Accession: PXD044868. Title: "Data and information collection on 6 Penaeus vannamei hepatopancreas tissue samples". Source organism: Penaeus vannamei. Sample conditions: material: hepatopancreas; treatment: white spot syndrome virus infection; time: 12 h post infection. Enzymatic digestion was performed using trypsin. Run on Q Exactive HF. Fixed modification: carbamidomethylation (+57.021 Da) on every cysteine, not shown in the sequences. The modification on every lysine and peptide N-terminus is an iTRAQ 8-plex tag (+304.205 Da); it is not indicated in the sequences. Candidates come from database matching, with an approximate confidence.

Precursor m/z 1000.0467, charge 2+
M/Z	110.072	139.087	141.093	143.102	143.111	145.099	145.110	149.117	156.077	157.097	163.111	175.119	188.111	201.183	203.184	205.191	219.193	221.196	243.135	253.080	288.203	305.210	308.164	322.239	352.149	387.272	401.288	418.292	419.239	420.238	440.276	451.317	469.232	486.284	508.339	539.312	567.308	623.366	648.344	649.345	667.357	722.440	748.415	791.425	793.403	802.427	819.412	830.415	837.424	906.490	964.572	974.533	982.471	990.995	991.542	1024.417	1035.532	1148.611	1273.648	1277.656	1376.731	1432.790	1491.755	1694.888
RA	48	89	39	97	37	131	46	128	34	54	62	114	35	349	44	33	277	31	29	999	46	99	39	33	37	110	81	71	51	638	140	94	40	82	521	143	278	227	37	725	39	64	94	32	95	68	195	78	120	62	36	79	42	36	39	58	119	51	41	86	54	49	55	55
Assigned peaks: 451.317 = y1 +K | 508.339 = y2 +G | 623.366 = y3 +N[Deamidated] | 722.440 = y4 +V | 964.572 = y6 +LE | 1432.790 = y10 | 420.238 = b1 +D | 567.308 = b2 +F | 793.403 = b4 +PE | 906.490 = b5 +L | 1035.532 = b6 +E | 1148.611 = b7 +L | 1277.656 = b8 +E | 1376.731 = b9 +V | 1491.755 = b10 +N[Deamidated] | 539.312 = a2 | 991.542 = parent-NH3^2+ | 469.232 = internal PELE
Call: DFPELELEVN[Deamidated]GK - almost certain
Modified residues: deamidation on N10
Molecular formula: C76[13C]14H143N19[15N]2O29
Theoretical neutral mass: 1998.0771 Da
Precursor mass error: +0.9 ppm
Bond coverage: 10 of 11
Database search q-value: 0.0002
Protein match: H(+)-transporting two-sector ATPase (C7M84_024581, A0A3R7MHZ7)
Observed mass: 1998.079 Da
Order not fixed by the main ion series: P3-E4